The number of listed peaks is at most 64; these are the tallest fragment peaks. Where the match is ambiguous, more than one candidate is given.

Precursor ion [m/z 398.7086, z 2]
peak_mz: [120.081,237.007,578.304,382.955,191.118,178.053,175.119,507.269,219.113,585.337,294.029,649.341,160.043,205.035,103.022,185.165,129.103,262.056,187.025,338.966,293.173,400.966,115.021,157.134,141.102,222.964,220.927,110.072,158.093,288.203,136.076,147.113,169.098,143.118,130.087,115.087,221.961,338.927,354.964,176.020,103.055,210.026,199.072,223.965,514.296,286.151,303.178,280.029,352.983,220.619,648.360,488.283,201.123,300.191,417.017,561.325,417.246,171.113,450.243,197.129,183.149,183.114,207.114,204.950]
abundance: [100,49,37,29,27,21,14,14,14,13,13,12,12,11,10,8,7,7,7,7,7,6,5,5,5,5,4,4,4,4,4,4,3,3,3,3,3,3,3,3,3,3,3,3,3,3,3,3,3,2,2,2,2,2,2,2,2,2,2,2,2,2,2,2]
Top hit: FAAGFGAR 0.99
PTMs: none
Elemental formula: C37H53N11O9
Theoretical neutral mass: 795.4028 Da
Mass error: -0.2 ppm
Bonds covered: 6 of 7
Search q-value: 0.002
Measured neutral mass: 795.403 Da
Labelled peaks: 175.119 y1, 303.178 y3, 450.243 y4, 507.269 y5, 578.304 y6, 649.341 y7, 219.113 b2, 158.093 y1-NH3, 286.151 y3-NH3, 191.118 a2, 120.081 imm(F)

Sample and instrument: Digest: trypsin. What were the spectra measured on? Orbitrap Fusion. Fragments with a clear isotope pattern were recalculated as singly charged ions.